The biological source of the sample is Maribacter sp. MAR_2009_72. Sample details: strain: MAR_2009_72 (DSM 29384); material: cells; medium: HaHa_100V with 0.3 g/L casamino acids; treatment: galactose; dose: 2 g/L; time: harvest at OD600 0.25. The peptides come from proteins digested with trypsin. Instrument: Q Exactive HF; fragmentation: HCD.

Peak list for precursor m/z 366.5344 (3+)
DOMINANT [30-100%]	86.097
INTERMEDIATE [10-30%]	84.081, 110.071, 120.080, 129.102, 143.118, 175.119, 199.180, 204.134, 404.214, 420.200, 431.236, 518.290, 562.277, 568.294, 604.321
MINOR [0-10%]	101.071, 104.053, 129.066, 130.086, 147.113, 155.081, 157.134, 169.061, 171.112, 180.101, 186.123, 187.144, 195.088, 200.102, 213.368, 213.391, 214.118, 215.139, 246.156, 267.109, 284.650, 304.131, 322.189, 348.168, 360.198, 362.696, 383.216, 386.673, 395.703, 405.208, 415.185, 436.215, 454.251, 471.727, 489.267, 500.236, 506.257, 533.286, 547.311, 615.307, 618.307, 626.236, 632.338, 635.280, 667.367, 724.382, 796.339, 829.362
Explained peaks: [(175.12, "y1+"), (246.16, "y2+"), (383.22, "y3+"), (454.25, "y4+"), (568.29, "y5+"), (284.65, "y5++"), (667.37, "y6+"), (724.38, "y7+"), (362.70, "y7++"), (436.22, "y8++"), (431.24, "b4+"), (404.21, "y8-CH4SO++"), (199.18, "a2+"), (304.13, "int. M[+15.9949]GV"), (86.10, "imm. L/I"), (104.05, "imm. M"), (110.07, "imm. H")]
Rank 1: LIM[+15.9949]GVNAHAR [99%]
Mods: oxidation on M3 | Calculated mass: 1096.5811 Da | Backbone bonds with an ion: 8 of 9 | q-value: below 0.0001 | Measured neutral mass: 1096.581 Da | Residues the ladder does not order: none